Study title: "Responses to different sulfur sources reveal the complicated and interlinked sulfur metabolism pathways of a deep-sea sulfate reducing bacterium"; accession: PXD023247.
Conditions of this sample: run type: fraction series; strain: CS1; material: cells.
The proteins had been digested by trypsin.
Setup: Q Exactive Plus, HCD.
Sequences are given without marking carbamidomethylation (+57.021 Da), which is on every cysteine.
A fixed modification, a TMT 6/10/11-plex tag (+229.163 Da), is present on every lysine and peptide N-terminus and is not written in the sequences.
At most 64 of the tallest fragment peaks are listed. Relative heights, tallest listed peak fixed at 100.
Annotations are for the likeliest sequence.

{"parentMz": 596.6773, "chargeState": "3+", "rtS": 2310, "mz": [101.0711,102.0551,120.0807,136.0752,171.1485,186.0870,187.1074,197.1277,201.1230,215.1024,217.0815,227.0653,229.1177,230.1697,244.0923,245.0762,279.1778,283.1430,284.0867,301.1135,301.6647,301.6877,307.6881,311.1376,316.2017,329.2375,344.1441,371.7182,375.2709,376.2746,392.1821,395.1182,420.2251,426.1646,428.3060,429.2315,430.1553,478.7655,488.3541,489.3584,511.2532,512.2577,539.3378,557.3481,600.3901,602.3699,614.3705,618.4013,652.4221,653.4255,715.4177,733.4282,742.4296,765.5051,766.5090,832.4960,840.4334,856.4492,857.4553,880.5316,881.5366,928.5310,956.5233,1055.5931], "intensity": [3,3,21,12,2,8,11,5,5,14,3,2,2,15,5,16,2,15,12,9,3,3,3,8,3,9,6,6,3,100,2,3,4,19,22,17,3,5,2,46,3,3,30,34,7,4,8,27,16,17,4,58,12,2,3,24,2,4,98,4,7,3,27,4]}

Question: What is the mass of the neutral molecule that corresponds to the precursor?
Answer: It comes to 1787.010 Da, via (m/z − 1.00728) × 3.

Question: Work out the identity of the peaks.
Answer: 376.2746 [y1]; 489.3584 [y2]; 618.4013 [y3]; 733.4282 [y4]; 832.4960 [y5]; 329.2375 [b1]; 428.3060 [b2]; 557.3481 [b3]; 614.3705 [b4]; 742.4296 [b5]; 857.4553 [b6]; 956.5233 [b7]; 1055.5931 [b8]; 600.3901 [y3-H2O]; 715.4177 [y4-H2O]; 539.3378 [b3-H2O]; 840.4334 [b6-NH3]; 928.5310 [a7]; 186.0870 [int. GQ]; 187.1074 [int. DV-CO]; 201.1230 [int. VE-CO]; 215.1024 [int. DV]; 217.0815 [int. DE-CO]; 227.0653 [int. DE-H2O]; 229.1177 [int. VE]; 244.0923 [int. QD]; 245.0762 [int. DE]; 301.1135 [int. GQD]; 344.1441 [int. VDE]; 430.1553 [int. EGQD]; 101.0711 [immonium Q]; 102.0551 [immonium E]; 230.1697 [intact tag]

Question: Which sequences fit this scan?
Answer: VVEGQDVVDEIK
Est. probability: 0.99

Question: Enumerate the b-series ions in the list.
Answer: b1, b2, b3, b4, b5, b6, b7 and b8.

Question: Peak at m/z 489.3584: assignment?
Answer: The identity of the m/z 489.3584 peak is y2: the last 2 residues (IK), charge 1+.

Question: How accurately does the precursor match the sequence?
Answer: Compared with the calculated m/z (596.6767), the error amounts to +1.0 ppm.

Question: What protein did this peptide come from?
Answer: Peptidyl-prolyl cis-trans isomerase (DQK91_13700, A0A6P1ZFC3), residues 126 to 137.